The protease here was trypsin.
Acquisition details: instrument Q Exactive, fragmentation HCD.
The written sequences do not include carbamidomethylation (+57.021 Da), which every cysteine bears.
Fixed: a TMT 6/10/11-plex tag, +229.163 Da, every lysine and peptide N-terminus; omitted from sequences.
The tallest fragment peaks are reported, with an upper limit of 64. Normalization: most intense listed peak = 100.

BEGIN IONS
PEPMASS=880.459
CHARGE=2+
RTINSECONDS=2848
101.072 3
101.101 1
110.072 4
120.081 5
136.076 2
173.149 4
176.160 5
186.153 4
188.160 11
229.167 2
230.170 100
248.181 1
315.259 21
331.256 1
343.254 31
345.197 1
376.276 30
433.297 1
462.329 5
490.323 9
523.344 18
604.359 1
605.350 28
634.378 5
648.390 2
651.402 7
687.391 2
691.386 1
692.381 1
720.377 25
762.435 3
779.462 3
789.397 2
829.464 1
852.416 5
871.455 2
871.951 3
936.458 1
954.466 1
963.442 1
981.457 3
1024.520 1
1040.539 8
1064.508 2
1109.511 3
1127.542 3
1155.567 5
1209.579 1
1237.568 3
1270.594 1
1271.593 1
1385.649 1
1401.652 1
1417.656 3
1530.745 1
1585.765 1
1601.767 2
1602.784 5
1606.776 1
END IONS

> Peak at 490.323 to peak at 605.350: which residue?
The gap equals 115.027 and corresponds to aspartate (D), which has a residue mass of 115.027.

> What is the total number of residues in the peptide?
The peptide is 10 residues long.

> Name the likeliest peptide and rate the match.
LFDDCTQQFK (prob. 0.99)

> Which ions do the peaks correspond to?
101.072 -> imm(Q), 120.081 -> imm(F), 230.170 -> cleaved tag, 315.259 -> a1, 343.254 -> b1, 376.276 -> y1, 462.329 -> a2, 490.323 -> b2, 523.344 -> y2, 605.350 -> b3, 634.378 -> y3-NH3, 651.402 -> y3, 692.381 -> a4, 720.377 -> b4, 762.435 -> y4-NH3, 779.462 -> y4, 871.455 -> prec-H2O++, 871.951 -> prec-NH3++, 963.442 -> b6-H2O, 981.457 -> b6, 1040.539 -> y6, 1109.511 -> b7, 1155.567 -> y7, 1209.579 -> a8, 1237.568 -> b8, 1270.594 -> y8, 1271.593 -> y8 isotope, 1417.656 -> y9

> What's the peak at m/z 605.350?
That peak, m/z 605.350, is b3: the first 3 residues (LFD), charge 1+.

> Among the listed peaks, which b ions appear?
b1, b2, b3, b4, b6, b7 and b8.

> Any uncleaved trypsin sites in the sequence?
It has none.

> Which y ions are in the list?
y1, y2, y3, y4, y6, y7, y8 and y9.